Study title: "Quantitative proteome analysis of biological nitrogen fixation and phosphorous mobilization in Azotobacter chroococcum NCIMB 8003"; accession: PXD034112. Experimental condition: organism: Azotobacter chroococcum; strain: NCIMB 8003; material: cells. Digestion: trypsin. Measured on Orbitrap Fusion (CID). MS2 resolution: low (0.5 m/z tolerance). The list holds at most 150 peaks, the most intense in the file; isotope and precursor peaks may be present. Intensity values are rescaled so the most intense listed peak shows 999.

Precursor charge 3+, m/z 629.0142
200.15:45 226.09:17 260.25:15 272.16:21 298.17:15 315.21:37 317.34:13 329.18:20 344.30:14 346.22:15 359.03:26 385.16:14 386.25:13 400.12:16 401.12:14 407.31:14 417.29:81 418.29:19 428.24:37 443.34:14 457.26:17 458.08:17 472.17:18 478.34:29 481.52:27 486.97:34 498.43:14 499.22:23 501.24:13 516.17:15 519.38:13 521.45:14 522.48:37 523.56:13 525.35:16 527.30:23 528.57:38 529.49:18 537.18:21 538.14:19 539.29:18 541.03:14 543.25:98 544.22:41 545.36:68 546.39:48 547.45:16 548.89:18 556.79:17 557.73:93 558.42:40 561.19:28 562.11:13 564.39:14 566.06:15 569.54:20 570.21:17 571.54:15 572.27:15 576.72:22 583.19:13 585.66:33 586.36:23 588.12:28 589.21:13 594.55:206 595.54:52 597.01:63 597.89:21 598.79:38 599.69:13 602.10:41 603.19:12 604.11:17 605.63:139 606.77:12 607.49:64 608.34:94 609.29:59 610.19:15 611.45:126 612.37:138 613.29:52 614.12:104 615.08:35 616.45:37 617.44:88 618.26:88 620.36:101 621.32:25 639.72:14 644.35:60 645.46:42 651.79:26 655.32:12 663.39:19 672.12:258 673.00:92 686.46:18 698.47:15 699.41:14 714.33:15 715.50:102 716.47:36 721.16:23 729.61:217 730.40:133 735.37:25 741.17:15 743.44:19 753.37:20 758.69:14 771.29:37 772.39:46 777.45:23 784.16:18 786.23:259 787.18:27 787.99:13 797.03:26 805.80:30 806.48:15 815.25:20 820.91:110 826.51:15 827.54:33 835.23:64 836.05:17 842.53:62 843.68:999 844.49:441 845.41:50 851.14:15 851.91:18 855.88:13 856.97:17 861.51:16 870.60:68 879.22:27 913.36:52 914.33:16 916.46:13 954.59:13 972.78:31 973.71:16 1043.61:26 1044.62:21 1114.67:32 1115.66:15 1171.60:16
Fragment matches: y4 417.29 | y5 545.36 | y7 715.50 | y8 844.49 | y10 1043.61 | y10++ 522.48 | y11 1114.67 | y11++ 557.73 | y12++ 607.49 | y13++ 672.12 | y14++ 729.61 | y15++ 786.23 | y16++ 843.68 | y17+++ 605.63 | b2 200.15 | b3 315.21 | b4 428.24 | b5 543.25 | b8 842.53 | y3-NH3 329.18 | y5-H2O 527.30 | b7-H2O 753.37 | b12-H2O++ 612.37 | y4 M+1 418.29 | b5 M+1 544.22 | y7 M+1 716.47 | y8 M+1 845.41 | y10 M+1 1044.62 | y11 M+1 1115.66
Best match: AKDLDEVAAQEAVKAAQK, 99%
Chemical formula: C80H137N23O29
Error: +13.5 ppm
Bond coverage: 12 of 17
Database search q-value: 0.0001